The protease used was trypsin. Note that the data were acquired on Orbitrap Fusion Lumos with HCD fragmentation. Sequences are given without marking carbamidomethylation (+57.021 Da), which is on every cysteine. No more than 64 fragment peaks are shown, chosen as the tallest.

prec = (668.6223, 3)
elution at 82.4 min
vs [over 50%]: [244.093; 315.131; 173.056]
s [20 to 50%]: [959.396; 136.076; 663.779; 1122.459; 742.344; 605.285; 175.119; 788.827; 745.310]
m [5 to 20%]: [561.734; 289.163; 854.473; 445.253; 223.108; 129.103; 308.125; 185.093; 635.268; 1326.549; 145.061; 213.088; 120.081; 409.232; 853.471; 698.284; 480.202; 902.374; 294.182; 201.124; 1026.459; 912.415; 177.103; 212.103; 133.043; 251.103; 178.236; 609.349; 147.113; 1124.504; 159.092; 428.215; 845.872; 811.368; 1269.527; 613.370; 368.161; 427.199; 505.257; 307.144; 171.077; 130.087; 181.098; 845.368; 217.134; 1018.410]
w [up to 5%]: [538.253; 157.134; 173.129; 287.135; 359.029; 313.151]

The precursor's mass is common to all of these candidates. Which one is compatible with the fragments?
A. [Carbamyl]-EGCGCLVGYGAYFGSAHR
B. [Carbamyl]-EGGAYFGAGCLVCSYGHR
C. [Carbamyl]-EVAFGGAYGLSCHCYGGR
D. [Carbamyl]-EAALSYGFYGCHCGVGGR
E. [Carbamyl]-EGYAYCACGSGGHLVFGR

D = [Carbamyl]-EAALSYGFYGCHCGVGGR. Ion matches (b and y): 2 for A, 3 for B, 3 for C, 21 for D and 2 for E.

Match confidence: high, 90%
Matched peaks: 175.119 y1, 289.163 y3, 445.253 y5, 605.285 y6, 742.344 y7, 902.374 y8, 959.396 y9, 480.202 y9²⁺, 1122.459 y10, 561.734 y10²⁺, 1269.527 y11, 635.268 y11²⁺, 1326.549 y12, 663.779 y12²⁺, 745.310 y13²⁺, 788.827 y14²⁺, 845.368 y15²⁺, 173.056 b1, 244.093 b2, 315.131 b3, 428.215 b4, 145.061 a1, 287.135 a3, 173.129 LS-CO internal, 201.124 LS internal, 223.108 SY-CO internal, 251.103 SY internal, 308.125 SYG internal, 368.161 YGF internal, 120.081 imm. F, 133.043 imm. C(cam), 136.076 imm. Y, 845.872 y15²⁺ iso1